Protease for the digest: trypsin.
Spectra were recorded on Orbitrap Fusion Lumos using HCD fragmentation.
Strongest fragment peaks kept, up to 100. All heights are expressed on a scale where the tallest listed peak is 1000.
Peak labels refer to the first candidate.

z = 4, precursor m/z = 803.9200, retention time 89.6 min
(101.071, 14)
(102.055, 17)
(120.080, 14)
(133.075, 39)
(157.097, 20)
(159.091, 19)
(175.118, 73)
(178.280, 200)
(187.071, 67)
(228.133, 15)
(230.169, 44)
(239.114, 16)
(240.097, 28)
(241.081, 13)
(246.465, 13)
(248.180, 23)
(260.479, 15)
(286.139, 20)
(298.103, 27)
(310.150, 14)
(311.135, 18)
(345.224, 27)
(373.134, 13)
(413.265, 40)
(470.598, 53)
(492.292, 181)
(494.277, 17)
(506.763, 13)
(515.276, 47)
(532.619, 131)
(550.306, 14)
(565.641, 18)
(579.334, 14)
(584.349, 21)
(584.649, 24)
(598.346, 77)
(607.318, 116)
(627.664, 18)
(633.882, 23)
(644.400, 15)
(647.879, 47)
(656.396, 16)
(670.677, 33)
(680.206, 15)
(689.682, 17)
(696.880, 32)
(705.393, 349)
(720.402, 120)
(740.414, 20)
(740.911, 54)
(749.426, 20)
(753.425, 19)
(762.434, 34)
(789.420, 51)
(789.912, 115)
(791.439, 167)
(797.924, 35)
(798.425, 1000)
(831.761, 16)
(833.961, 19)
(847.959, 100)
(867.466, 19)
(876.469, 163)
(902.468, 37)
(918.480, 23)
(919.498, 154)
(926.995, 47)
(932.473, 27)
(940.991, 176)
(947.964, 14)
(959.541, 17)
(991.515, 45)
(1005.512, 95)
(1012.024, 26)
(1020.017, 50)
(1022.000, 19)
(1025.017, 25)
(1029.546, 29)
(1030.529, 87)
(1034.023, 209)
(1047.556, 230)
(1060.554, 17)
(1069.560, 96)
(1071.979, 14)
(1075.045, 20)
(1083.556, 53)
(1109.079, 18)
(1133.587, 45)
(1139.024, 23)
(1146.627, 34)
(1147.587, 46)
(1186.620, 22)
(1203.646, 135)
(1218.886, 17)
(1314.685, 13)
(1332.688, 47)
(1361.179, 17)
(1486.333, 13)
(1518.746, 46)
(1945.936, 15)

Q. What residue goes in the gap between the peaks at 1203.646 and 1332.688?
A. The peaks are 129.042 apart, matching glutamate (E) with residue mass 129.043.

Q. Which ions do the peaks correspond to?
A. 101.071 Q immonium | 102.055 E immonium | 120.080 F immonium | 157.097 internal VG | 175.118 y1 | 187.071 internal DA | 228.133 internal VQ | 230.169 tag ion | 286.139 internal AVD | 345.224 y3 | 373.134 internal GEEG | 470.598 b13+++ | 492.292 y4 | 494.277 b14+++ | 515.276 y9-H2O++ | 532.619 b15+++ | 565.641 b16+++ | 584.649 b17+++ | 598.346 b11++ | 607.318 y5 | 627.664 b18+++ | 647.879 b12++ | 670.677 b19+++ | 689.682 b20+++ | 696.880 b13-NH3++ | 705.393 b13++ | 720.402 y6 | 740.911 b14++ | 789.420 b15-H2O++ | 789.912 b15-NH3++ | 791.439 y7 | 798.425 b15++ | 831.761 b24+++ | 847.959 b16++ | 867.466 b17-H2O++ | 876.469 b17++ | 902.468 y8-NH3 | 919.498 y8 | 932.473 b18-NH3++ | 940.991 b18++ | 1005.512 b19++ | 1025.017 b20-H2O++ | 1029.546 y9-H2O | 1030.529 y9-NH3 | 1034.023 b20++ | 1047.556 y9 | 1075.045 b21-NH3++ | 1083.556 b21++ | 1146.627 y10 | 1147.587 b22++ | 1186.620 y11-NH3 | 1203.646 y11 | 1314.685 y12-H2O | 1332.688 y12 | 1361.179 b26++ | 1518.746 y14

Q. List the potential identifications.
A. [TMT6plex]-RGSRPGAVGGAVDADVGEEGVQQALDFAVR 0.99

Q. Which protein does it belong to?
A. Cystatin domain-containing protein (A0A8C0P7S5, Canis lupus), residues 187 to 216; it is shared, with other genes numbering 1.

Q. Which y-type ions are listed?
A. y1, y3, y4, y5, y6, y7, y8, y9, y10, y11, y12 and y14.